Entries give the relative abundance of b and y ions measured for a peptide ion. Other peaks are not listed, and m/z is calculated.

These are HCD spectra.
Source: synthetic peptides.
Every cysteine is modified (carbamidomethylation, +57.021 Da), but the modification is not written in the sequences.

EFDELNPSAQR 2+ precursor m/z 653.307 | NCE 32
175.119 6 y1
277.118 4 b2
279.653 2 y5++
303.178 4 y2
374.215 4 y3
392.145 7 b3
461.247 5 y4
521.188 5 b4
558.299 100 y5
634.272 1 b5
672.342 57 y6
785.426 23 y7
914.469 10 y8
1029.496 23 y9

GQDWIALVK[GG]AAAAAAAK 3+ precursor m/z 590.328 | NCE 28
147.113 9 y1
186.087 55 b2
218.150 7 y2
289.187 9 y3
301.114 23 b3
360.224 8 y4
431.261 18 y5
443.759 74 y9++
487.194 9 b4
493.293 47 y10++
502.298 46 y6
549.835 30 y11++
573.336 52 y7
585.354 54 y12++
598.825 4 b10++
641.896 37 y13++
644.373 80 y8
671.315 10 b6
734.935 33 y14++
784.399 15 b7
792.449 100 y15++
883.467 13 b8
886.510 37 y9
985.579 19 y10
1098.663 13 y11
1169.700 15 y12

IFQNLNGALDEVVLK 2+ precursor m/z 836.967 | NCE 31
147.113 23 y1
260.197 42 y2
261.160 38 b2
359.265 36 y3
389.218 30 b3
458.334 23 y4
503.261 37 b4
529.298 1 y10++
587.376 28 y5
616.345 20 b5
702.403 31 y6
706.891 2 y13++
730.388 3 b6
787.410 1 b7
815.487 36 y7
858.447 2 b8
886.524 18 y8
943.546 71 y9
1057.589 100 y10
1170.673 34 y11
1215.600 2 b11
1284.716 43 y12
1412.774 9 y13

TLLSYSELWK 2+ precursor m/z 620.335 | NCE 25
147.113 2 y1
215.139 67 b2
328.223 12 b3
333.192 6 y2
415.255 4 b4
446.276 3 y3
513.269 9 y8++
575.319 2 y4
662.351 9 y5
825.414 22 y6
912.446 65 y7
1025.530 100 y8
1138.614 2 y9

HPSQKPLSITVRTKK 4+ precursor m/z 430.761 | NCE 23
235.119 10 b2
381.580 50 y10+++
466.798 10 y8++
525.311 20 b14+++
528.326 100 y14+++
571.866 50 y10++

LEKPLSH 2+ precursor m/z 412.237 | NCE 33
156.077 100 y1
243.109 35 y2
243.134 5 b2
291.174 4 y5++
356.193 7 y3
453.246 42 y4
581.341 15 y5
710.383 7 y6